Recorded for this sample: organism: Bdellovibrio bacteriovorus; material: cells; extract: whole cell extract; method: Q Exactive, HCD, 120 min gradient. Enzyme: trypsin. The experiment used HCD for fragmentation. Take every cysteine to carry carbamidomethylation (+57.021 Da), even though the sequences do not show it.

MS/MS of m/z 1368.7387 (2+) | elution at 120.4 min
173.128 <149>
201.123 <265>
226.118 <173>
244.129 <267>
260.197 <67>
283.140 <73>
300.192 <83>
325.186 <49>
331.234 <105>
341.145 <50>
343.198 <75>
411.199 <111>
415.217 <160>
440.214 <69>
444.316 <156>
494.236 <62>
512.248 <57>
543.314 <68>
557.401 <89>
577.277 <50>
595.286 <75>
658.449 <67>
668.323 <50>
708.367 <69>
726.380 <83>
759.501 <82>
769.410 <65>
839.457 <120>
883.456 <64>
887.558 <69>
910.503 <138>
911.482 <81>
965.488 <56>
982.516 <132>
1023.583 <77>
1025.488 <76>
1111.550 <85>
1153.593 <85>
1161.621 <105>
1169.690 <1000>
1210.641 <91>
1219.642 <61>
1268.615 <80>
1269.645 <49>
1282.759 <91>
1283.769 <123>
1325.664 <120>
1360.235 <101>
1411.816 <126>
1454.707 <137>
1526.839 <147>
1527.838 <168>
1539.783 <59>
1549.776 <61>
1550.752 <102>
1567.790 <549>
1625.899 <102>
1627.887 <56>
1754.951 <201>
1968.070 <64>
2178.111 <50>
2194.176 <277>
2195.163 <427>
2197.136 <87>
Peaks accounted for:
260.197 → y2 +LK
331.234 → y3 +A
444.316 → y4 +L
557.401 → y5 +L
658.449 → y6 +T
759.501 → y7 +T
887.558 → y8 +Q
1169.690 → y11 +PGQ
1282.759 → y12 +I
1411.816 → y13 +E
1526.839 → y14 +D
1625.899 → y15 +V
1754.951 → y16 +E
1968.070 → y18 +NV
2194.176 → y20 +PE
1161.621 → y21^2+ +K
201.123 → b2 +SL
300.192 → b3 +V
415.217 → b4 +D
543.314 → b5 +K
769.410 → b7 +PE
883.456 → b8 +N
982.516 → b9 +V
1111.550 → b10 +E
1210.641 → b11 +V
1325.664 → b12 +D
1454.707 → b13 +E
1567.790 → b14 +I
965.488 → b9-NH3
1549.776 → b14-H2O
1550.752 → b14-NH3
173.128 → a2
1539.783 → a14
1360.235 → prec-NH3^2+
244.129 → int(DK)
283.140 → int(PGQ)
341.145 → int(PEN)
343.198 → int(VDK)
411.199 → int(PGQQ)
440.214 → int(PENV)
512.248 → int(PGQQT)
668.323 → int(PENVEV)
1283.769 → y12 isotope
1527.838 → y14 isotope
2195.163 → y20 isotope
Leading candidate: SLVDKPENVEVDEIPGQQTTLLALK (99%)
Formula: C120H202N30O42
Bonds covered: 19 of 24
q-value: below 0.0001
Source protein: RNA-binding protein KhpA (khpA, A0A1Z3N815)
Precursor neutral mass: 2735.463 Da